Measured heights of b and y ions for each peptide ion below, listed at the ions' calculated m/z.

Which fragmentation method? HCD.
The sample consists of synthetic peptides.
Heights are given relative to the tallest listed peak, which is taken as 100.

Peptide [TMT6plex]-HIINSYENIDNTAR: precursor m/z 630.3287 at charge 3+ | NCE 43
175.119 Th, 18 y1
184.118 Th, 3 b1++
240.660 Th, 4 b2++
246.156 Th, 6 y2
297.202 Th, 6 b3++
347.204 Th, 5 y3
354.224 Th, 15 b4++
367.229 Th, 100 b1
397.740 Th, 7 b5++
461.247 Th, 35 y4
480.313 Th, 71 b2
576.274 Th, 23 y5
593.397 Th, 22 b3
689.358 Th, 8 y6
707.440 Th, 12 b4
794.472 Th, 6 b5
803.401 Th, 13 y7
932.443 Th, 10 y8
957.536 Th, 1 b6
1095.506 Th, 2 y9
1182.539 Th, 2 y10

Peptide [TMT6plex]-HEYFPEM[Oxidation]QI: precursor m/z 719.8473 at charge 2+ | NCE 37
132.102 Th, 3 y1
260.160 Th, 8 y2
367.229 Th, 29 b1
403.705 Th, 13 b4++
407.196 Th, 9 y3
452.232 Th, 5 b5++
496.272 Th, 69 b2
516.753 Th, 8 b6++
633.291 Th, 7 y5
659.335 Th, 95 b3
806.403 Th, 100 b4
903.456 Th, 2 b5
1032.499 Th, 22 b6
1179.534 Th, 2 b7

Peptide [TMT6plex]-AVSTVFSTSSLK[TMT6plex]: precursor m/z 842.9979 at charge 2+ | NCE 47
301.207 Th, 100 b1
376.276 Th, 31 y1
400.276 Th, 40 b2
487.308 Th, 37 b3
489.360 Th, 9 y2
576.392 Th, 5 y3
588.355 Th, 33 b4
663.424 Th, 5 y4
687.424 Th, 14 b5
764.472 Th, 2 y5
851.504 Th, 3 y6
921.524 Th, 2 b7
998.572 Th, 2 y7

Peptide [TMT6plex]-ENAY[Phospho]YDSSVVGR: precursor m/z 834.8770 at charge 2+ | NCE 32
175.119 Th, 27 y1
232.140 Th, 24 y2
331.209 Th, 23 y3
359.213 Th, 34 b1
430.277 Th, 7 y4
473.256 Th, 22 b2
517.309 Th, 10 y5
544.293 Th, 12 b3
604.341 Th, 100 y6
719.368 Th, 5 y7
787.323 Th, 16 b4
882.432 Th, 10 y8
950.386 Th, 6 b5
1065.413 Th, 48 b6
1125.461 Th, 4 y9
1152.445 Th, 4 b7
1196.498 Th, 8 y10
1239.477 Th, 3 b8
1310.541 Th, 16 y11
1338.545 Th, 5 b9
1437.614 Th, 9 b10

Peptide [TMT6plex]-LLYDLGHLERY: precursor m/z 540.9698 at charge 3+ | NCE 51
182.081 Th, 3 y1
338.182 Th, 13 y2
343.254 Th, 100 b1
359.188 Th, 4 y5++
456.338 Th, 71 b2
467.225 Th, 11 y3
580.309 Th, 32 y4
619.402 Th, 17 b3
717.368 Th, 4 y5
734.429 Th, 56 b4
774.389 Th, 9 y6
847.513 Th, 2 b5
887.473 Th, 2 y7
904.534 Th, 3 b6
1002.500 Th, 2 y8

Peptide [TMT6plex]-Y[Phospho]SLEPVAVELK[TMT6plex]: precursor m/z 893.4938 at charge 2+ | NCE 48
376.276 Th, 80 y1
473.200 Th, 87 b1
489.360 Th, 49 y2
560.232 Th, 100 b2
618.402 Th, 27 y3
673.316 Th, 58 b3
717.471 Th, 14 y4
788.508 Th, 13 y5
802.359 Th, 84 b4
887.576 Th, 3 y6
899.411 Th, 12 b5
984.629 Th, 10 y7
998.480 Th, 12 b6
1069.517 Th, 7 b7
1168.585 Th, 2 b8

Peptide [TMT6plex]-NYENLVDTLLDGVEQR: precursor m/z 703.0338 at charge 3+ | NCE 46
175.119 Th, 23 y1
303.178 Th, 28 y2
344.213 Th, 23 b1
432.220 Th, 6 y3
507.276 Th, 28 b2
588.310 Th, 42 y5
636.319 Th, 45 b3
703.337 Th, 16 y6
750.362 Th, 100 b4
816.421 Th, 14 y7
863.446 Th, 31 b5
929.505 Th, 3 y8
962.514 Th, 2 b6
1030.553 Th, 3 y9
1077.541 Th, 6 b7
1145.580 Th, 4 y10

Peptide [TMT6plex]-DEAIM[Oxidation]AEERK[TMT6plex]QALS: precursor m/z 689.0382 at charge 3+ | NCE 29
219.134 Th, 3 y2
345.197 Th, 29 b1
466.298 Th, 31 y6++
474.240 Th, 15 b2
530.819 Th, 100 y7++
545.277 Th, 15 b3
595.341 Th, 18 y8++
630.859 Th, 9 y9++
645.813 Th, 2 b9++
658.361 Th, 36 b4
775.488 Th, 5 y5
796.437 Th, 7 y12++
805.396 Th, 4 b5
860.959 Th, 6 y13++
876.433 Th, 4 b6
923.990 Th, 37 b12++
1005.476 Th, 9 b7